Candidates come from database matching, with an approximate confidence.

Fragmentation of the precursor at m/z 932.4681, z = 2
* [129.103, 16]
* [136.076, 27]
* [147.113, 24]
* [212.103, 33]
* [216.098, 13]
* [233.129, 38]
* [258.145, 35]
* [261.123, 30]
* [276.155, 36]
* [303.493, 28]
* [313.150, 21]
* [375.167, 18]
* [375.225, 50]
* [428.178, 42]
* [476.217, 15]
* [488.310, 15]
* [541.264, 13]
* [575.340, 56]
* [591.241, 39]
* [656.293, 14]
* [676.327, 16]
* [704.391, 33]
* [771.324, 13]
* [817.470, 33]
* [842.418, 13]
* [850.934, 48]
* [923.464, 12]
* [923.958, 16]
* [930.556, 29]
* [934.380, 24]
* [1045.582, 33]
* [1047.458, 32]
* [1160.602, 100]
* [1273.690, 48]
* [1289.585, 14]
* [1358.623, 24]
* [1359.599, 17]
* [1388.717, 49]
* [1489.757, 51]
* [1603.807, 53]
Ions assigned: 1160.602 (y10) | 575.340 (y5) | 1603.807 (y14) | 1489.757 (y13) | 375.225 (y3) | 1388.717 (y12) | 1273.690 (y11) | 850.934 (y15(2+)) | 428.178 (int PNTD) | 591.241 (b5) | 233.129 (a2) | 276.155 (y2) | 258.145 (y2-H2O) | 212.103 (int PN) | 1045.582 (y9) | 817.470 (y7) | 704.391 (y6) | 1047.458 (b9) | 261.123 (b2) | 930.556 (y8) | 136.076 (immonium Y) | 147.113 (y1) | 1358.623 (b12-H2O) | 934.380 (b8) | 313.150 (int PNT) | 375.167 (b3) | 1359.599 (b12-NH3) | 923.958 (precursor-NH3(2+)) | 129.103 (y1-H2O) | 488.310 (y4) | 476.217 (b4) | 1289.585 (b11) | 656.293 (int PNTDID) | 541.264 (int PNTDI) | 216.098 (int NT) | 842.418 (y15-NH3(2+)) | 923.464 (precursor-H2O(2+))
Suggested sequence: YPNTDIDDLLESIVEK, probability 0.99
Modified residues: none; Matched intensity: 95%; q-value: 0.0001; Observed mass: 1862.922 Da; Order not shown by the fragments: none

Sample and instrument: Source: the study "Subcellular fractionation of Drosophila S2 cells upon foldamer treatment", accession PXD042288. The sample is from Drosophila melanogaster. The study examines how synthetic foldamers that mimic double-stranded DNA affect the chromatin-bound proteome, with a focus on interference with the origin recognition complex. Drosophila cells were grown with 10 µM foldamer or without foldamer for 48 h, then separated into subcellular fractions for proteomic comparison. Recorded for this sample: material: cultured cells; medium: Schneider's Drosophila medium; time: 48 h. Proteins were digested with trypsin. Measured on Q Exactive HF (HCD).